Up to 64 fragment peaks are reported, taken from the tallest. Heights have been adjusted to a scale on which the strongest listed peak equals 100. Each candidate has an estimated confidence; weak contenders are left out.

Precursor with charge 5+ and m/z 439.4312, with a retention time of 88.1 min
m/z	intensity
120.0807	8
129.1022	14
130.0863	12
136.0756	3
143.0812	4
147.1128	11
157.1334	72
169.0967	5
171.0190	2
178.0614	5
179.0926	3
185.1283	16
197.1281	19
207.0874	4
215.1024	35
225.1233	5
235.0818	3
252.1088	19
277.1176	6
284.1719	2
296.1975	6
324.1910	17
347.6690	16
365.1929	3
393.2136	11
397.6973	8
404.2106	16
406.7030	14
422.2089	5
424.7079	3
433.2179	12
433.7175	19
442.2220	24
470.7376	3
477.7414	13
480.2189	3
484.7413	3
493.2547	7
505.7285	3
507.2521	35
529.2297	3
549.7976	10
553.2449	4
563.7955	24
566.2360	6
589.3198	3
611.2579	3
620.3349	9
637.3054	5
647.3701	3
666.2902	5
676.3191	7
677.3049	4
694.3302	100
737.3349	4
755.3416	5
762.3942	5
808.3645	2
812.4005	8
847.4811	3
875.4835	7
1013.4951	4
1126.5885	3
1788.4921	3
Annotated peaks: imm(F) at 120.0807 | y1-H2O at 129.1022 | y1-NH3 at 130.0863 | y1 at 147.1128 | b2 at 252.1088 | y2 at 284.1719 | b3 at 365.1929 | y7-H2O 2+ at 397.6973 | y7 2+ at 406.7030 | b7-H2O 2+ at 424.7079 | y8-H2O 2+ at 433.2179 | b7 2+ at 433.7175 | y8 2+ at 442.2220 | y9 2+ at 477.7414 | b4 at 480.2189 | b8 2+ at 507.2521 | b9 2+ at 563.7955 | b5 at 611.2579 | b10 2+ at 620.3349 | y7 at 812.4005 | b8 at 1013.4951 | b9 at 1126.5885
Ranked matches:
#1 [Carbamidomethyl]-GHLDMVRFLLAAGADREHK (prob. 0.60)
#2 GH[Carbamidomethyl]LDMVRFLLAAGADREHK (prob. 0.15)
#3 something else (prob. 0.25)
The fragments leave the site open.

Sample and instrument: Origin (species): Trichoplusia ni. Sample details: strain: High Five cells; material: purified recombinant human UBR4/KCMF1/CALM1 complex with copurified insect proteins; extract: HisTrap affinity and size-exclusion purification. Digestion enzyme: trypsin. Recorded with HCD fragmentation (instrument: Orbitrap Exploris 480).